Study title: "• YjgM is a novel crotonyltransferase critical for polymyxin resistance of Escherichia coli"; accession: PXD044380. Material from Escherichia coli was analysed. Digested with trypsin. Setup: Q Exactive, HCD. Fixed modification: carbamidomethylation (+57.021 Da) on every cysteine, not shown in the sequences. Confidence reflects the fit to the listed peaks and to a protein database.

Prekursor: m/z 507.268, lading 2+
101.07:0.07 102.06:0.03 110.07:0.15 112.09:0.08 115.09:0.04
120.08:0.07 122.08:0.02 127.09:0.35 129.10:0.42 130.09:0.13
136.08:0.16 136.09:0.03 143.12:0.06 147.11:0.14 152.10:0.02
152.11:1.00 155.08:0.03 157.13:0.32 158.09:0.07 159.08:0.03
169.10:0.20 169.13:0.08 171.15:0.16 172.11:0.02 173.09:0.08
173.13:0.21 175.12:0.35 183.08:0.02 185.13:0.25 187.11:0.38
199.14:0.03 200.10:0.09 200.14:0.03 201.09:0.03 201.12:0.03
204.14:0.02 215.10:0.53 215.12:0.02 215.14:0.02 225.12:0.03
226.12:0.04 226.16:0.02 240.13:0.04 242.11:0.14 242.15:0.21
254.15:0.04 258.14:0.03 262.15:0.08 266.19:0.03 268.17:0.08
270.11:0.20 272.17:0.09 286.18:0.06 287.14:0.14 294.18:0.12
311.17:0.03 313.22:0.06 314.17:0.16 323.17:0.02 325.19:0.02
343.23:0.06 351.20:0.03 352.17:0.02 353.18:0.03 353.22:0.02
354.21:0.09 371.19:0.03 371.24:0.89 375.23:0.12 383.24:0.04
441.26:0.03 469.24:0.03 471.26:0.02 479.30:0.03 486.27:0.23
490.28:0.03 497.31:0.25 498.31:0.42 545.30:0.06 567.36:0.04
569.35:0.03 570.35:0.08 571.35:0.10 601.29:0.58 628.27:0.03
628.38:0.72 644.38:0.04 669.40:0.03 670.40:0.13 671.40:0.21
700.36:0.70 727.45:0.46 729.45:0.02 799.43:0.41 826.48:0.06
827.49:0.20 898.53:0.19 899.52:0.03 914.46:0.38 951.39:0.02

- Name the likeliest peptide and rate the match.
  VDVVDDK(cr)R, 0.99

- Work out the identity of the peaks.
  y2 at 371.24; y5 at 700.36; y4 at 601.29; b2 at 215.10; y6 at 799.43; y7 at 914.46; a2 at 187.11; y1 at 175.12; y3 at 486.27; b3 at 314.17; y2-NH3 at 354.21; imm(R-NH3) at 112.09; y1-NH3 at 158.09; a3 at 286.18; y3-NH3 at 469.24

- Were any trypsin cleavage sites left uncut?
  Missed sites: 0.